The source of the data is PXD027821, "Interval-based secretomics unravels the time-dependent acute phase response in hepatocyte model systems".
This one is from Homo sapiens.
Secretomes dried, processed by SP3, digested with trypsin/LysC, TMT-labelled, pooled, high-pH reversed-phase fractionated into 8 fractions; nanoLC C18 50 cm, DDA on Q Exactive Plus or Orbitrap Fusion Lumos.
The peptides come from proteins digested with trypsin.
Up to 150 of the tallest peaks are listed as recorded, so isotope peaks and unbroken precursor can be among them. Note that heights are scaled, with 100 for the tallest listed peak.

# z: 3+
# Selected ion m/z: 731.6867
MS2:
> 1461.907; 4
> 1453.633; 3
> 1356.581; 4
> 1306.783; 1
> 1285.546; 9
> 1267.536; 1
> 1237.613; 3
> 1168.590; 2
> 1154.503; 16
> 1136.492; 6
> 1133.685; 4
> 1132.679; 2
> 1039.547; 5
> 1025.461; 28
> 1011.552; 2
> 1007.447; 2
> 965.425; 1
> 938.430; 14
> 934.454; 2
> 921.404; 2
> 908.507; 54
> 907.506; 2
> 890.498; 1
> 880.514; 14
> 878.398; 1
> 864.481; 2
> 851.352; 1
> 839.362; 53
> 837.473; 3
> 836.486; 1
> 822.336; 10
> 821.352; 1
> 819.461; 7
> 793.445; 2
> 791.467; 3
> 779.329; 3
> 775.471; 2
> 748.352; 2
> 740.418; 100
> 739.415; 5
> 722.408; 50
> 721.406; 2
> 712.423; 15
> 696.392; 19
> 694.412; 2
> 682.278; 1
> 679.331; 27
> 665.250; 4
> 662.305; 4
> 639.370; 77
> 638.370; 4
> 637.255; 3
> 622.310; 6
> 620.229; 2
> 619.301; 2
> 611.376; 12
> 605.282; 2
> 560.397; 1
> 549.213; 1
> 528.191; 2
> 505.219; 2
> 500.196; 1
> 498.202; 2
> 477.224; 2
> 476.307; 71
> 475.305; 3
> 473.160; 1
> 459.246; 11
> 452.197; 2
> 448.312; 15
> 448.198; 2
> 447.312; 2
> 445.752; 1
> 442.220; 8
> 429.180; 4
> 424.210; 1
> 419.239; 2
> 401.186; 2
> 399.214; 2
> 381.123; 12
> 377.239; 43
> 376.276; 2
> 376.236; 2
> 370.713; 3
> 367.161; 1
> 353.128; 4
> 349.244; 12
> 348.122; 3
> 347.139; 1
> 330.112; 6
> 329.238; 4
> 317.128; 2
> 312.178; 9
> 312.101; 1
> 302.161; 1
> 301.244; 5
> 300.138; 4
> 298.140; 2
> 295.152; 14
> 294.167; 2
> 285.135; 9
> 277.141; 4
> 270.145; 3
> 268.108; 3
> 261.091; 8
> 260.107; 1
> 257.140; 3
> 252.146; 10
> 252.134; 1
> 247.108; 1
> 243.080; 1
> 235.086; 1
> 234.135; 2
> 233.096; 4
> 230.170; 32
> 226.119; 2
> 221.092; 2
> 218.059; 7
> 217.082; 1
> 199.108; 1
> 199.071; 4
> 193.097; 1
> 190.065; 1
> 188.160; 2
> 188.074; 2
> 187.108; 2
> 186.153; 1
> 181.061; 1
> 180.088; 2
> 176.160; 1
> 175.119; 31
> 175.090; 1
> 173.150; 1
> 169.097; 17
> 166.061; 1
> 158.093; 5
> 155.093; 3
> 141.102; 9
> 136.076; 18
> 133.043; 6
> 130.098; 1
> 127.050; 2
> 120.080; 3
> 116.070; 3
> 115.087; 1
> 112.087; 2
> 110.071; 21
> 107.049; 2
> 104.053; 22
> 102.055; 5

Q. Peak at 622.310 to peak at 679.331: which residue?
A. Gap: 57.021 | Match: glycine (G) | Residue mass: 57.021

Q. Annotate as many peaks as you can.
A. 175.12 = y1 +R | 312.18 = y2 +H | 459.25 = y3 +F | 622.31 = y4 +Y | 679.33 = y5 +G | 839.36 = y6 +C[Carbamidomethyl] | 938.43 = y7 +V | 1025.46 = y8 +S | 1154.50 = y9 +E | 1285.55 = y10 +M | 1356.58 = y11 +A | 1453.63 = y12 +P | 377.24 = b1 +[TMT6plex]-F | 476.31 = b2 +V | 639.37 = b3 +Y | 740.42 = b4 +T | 837.47 = b5 +P | 908.51 = b6 +A | 1039.55 = b7 +M | 1168.59 = b8 +E | 158.09 = y1-NH3 | 294.17 = y2-H2O | 295.15 = y2-NH3 | 442.22 = y3-NH3 | 605.28 = y4-NH3 | 662.31 = y5-NH3 | 822.34 = y6-NH3 | 921.40 = y7-NH3 | 1007.45 = y8-H2O | 1136.49 = y9-H2O | 1267.54 = y10-H2O | 722.41 = b4-H2O | 819.46 = b5-H2O | 890.50 = b6-H2O | 1237.61 = b9-H2O | 349.24 = a1 | 448.31 = a2 | 611.38 = a3 | 712.42 = a4 | 880.51 = a6 | 1011.55 = a7 | 141.10 = internal PA-CO | 169.10 = internal PA | 187.11 = internal SV | 190.07 = internal C[Carbamidomethyl]G-CO | 193.10 = internal GY-CO | 199.07 = internal ES-H2O | 199.11 = internal TP | 217.08 = internal ES | 218.06 = internal C[Carbamidomethyl]G | 221.09 = internal GY | 233.10 = internal ME-CO | 243.08 = internal ME-H2O | 252.13 = internal TPA-H2O | 257.14 = internal FH-CO | 260.11 = internal VC[Carbamidomethyl] | 261.09 = internal ME | 270.15 = internal TPA | 285.14 = internal FH | 300.14 = internal PAM | 317.13 = internal VC[Carbamidomethyl]G | 330.11 = internal MES-H2O | 347.14 = internal SVC[Carbamidomethyl] | 348.12 = internal MES | 381.12 = internal C[Carbamidomethyl]GY | 401.19 = internal TPAM | 429.18 = internal PAME | 448.20 = internal YFH | 505.22 = internal GYFH | 528.19 = internal C[Carbamidomethyl]GYF | 102.06 = imm. E | 104.05 = imm. M | 110.07 = imm. H | 112.09 = imm. R-NH3 | 120.08 = imm. F | 133.04 = imm. C(cam) | 136.08 = imm. Y | 230.17 = whole tag

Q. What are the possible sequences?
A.
1. [TMT6plex]-FVYTPAMESVC[Carbamidomethyl]GYFHR [secure]

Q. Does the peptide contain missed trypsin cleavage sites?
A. Missed cleavages: none.

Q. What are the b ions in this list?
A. b1, b2, b3, b4, b5, b6, b7 and b8.